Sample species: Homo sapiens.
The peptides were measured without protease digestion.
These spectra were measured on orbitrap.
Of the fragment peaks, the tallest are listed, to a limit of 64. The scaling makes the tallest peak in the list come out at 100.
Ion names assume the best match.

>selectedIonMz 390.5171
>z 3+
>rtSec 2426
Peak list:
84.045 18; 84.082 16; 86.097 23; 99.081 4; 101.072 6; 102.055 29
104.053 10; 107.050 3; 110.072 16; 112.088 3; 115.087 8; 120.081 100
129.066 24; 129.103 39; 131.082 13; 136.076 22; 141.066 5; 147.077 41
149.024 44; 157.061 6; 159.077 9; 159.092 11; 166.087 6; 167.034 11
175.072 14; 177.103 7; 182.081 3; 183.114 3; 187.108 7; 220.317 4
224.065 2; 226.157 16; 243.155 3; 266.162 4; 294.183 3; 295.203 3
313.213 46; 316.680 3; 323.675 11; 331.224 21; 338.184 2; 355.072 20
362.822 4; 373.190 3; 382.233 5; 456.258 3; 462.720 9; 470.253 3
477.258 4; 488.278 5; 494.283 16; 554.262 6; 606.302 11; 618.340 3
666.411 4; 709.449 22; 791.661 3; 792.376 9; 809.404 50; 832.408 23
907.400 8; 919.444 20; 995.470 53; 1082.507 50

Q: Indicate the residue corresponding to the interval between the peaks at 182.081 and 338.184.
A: The spacing comes out at 156.103. That corresponds to arginine (R), residue mass 156.101.

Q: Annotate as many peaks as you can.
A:
  182.081 y1 +Y
  338.184 y2 +R
  494.283 y3 +R
  809.404 y5 +WE
  462.720 y6²⁺ +D
  995.470 y7 +A
  1082.507 y8 +S
  175.072 b2 +SS
  477.258 y3-NH3
  606.302 y4-NH3
  792.376 y5-NH3
  907.400 y6-NH3
  157.061 b2-H2O
  147.077 a2
  84.045 E-H2O immonium
  102.055 E immonium
  112.088 R-NH3 immonium
  136.076 Y immonium
  159.092 W immonium

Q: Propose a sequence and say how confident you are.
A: SSADWERRY
Assignment confidence: 0.99